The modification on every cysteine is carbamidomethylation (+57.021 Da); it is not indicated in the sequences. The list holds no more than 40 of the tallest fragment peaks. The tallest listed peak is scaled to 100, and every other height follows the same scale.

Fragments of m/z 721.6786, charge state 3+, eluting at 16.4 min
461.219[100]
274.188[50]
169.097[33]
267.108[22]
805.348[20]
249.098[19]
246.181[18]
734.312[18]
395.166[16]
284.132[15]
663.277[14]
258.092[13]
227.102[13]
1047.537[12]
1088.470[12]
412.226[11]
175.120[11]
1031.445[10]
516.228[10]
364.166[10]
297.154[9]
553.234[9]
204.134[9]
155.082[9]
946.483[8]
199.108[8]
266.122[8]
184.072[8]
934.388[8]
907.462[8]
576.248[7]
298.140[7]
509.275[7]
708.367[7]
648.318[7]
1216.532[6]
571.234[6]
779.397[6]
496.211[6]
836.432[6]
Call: APPAKDPAQAGAGPEAASDPCGK (99%)
Theoretical neutral mass: 2162.0062 Da | Intensity explained: 57% | Bond coverage: 12 of 22 | Organism: Felis catus | Neutral mass: 2162.014 Da
Assigned peaks:
461.219 y4
169.097 b2
805.348 y8
734.312 y7
663.277 y6
258.092 internal-PC
227.102 internal-PE
1088.470 y11
1031.445 y10
516.228 y10²⁺
364.166 y3
297.154 internal-PAQ
204.134 y2
155.082 internal-GP
199.108 internal-PE-CO
934.388 y9
576.248 y5
298.140 internal-PEA
509.275 internal-PPAKD
1216.532 y13
571.234 internal-PEAASD

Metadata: Source species: Felis catus. Experimental condition: material: brain tissue; health: healthy. The proteins had been digested by trypsin. Acquisition details: instrument Q Exactive HF, fragmentation HCD.